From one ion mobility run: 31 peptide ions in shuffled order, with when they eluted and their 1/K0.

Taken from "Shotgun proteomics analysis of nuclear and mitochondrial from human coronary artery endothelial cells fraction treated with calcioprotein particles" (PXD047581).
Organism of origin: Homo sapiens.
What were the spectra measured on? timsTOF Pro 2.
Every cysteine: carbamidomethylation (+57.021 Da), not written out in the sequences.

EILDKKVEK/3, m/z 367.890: 8.2 min, 1/K0 0.720
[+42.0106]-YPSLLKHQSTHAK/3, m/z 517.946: 20.1 min, 1/K0 0.806
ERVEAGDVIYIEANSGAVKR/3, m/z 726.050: 24.4 min, 1/K0 0.986
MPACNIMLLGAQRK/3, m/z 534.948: 28.0 min, 1/K0 0.853
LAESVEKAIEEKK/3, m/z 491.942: 15.5 min, 1/K0 0.772
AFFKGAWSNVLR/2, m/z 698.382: 34.3 min, 1/K0 0.998
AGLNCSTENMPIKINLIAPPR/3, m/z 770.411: 41.4 min, 1/K0 0.924
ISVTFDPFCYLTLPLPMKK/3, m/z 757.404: 52.8 min, 1/K0 0.976
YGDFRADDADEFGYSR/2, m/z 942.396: 24.9 min, 1/K0 1.096
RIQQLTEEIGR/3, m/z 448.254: 16.9 min, 1/K0 0.744
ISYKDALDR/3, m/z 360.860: 15.6 min, 1/K0 0.712
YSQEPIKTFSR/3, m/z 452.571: 14.6 min, 1/K0 0.754
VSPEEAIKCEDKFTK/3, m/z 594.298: 19.3 min, 1/K0 0.869
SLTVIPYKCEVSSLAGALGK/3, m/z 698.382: 42.0 min, 1/K0 0.978
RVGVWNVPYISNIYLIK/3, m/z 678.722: 48.1 min, 1/K0 0.872
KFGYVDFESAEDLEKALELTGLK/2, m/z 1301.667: 50.8 min, 1/K0 1.339
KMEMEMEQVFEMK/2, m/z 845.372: 35.3 min, 1/K0 1.076
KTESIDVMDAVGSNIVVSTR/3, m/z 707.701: 37.6 min, 1/K0 0.981
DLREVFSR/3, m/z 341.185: 22.1 min, 1/K0 0.687
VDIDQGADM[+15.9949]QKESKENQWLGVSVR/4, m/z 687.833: 37.4 min, 1/K0 0.855
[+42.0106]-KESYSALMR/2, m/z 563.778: 18.8 min, 1/K0 0.888
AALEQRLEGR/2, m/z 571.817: 11.2 min, 1/K0 0.897
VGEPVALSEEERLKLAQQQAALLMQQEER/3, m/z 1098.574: 42.0 min, 1/K0 1.175
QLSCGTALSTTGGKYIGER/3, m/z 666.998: 18.5 min, 1/K0 0.905
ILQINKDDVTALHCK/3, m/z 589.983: 21.2 min, 1/K0 0.878
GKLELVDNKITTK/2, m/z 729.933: 15.5 min, 1/K0 1.011
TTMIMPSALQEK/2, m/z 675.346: 29.0 min, 1/K0 0.955
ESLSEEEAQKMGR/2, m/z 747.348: 12.1 min, 1/K0 1.044
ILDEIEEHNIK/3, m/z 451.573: 20.8 min, 1/K0 0.776
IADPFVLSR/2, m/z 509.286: 33.1 min, 1/K0 0.827
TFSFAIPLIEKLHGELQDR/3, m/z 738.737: 48.3 min, 1/K0 0.968